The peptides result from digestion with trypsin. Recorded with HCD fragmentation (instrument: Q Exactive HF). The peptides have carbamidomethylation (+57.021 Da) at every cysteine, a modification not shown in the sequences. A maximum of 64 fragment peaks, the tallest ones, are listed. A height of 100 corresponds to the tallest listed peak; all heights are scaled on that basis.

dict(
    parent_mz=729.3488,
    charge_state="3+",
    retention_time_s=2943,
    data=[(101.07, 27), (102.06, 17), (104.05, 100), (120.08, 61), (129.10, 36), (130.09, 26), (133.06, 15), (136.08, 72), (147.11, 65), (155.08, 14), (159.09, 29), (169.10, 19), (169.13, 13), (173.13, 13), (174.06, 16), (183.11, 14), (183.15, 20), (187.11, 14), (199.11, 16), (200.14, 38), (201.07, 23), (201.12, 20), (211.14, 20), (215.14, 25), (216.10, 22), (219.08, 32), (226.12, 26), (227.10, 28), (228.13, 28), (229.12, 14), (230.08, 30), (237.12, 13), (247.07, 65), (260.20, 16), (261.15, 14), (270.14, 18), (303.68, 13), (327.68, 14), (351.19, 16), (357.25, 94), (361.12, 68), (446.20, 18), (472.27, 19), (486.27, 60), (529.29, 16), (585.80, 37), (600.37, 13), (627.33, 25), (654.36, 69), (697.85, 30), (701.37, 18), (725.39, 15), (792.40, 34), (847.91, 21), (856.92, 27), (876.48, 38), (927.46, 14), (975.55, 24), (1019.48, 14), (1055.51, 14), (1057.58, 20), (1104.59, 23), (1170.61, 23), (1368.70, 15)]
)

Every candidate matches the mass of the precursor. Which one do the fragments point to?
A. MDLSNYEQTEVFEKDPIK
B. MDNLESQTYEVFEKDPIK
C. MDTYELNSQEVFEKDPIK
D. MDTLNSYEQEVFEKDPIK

B, namely MDNLESQTYEVFEKDPIK. Ion types: b and y; matched: 9 for A, 13 for B, 9 for C and 9 for D.

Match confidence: very high, 99%
Peak labels: y1 at 147.11; y2 at 260.20; y3 at 357.25; y4 at 472.27; y5 at 600.37; y7 at 876.48; y8 at 975.55; y9 at 1104.59; y11 at 1368.70; y13^2 at 792.40; y14^2 at 856.92; b2 at 247.07; b3 at 361.12; y1-18 at 129.10; y1-17 at 130.09; y14-18^2 at 847.91; y17-17^2 at 1019.48; a2 at 219.08; int PI-28 at 183.15; int NL-28 at 200.14; int EV-28 at 201.12; int PI at 211.14; int SQ at 216.10; int NL at 228.13; int EV at 229.12; int DN at 230.08; immonium Q at 101.07; immonium E at 102.06; immonium M at 104.05; immonium F at 120.08; immonium Y at 136.08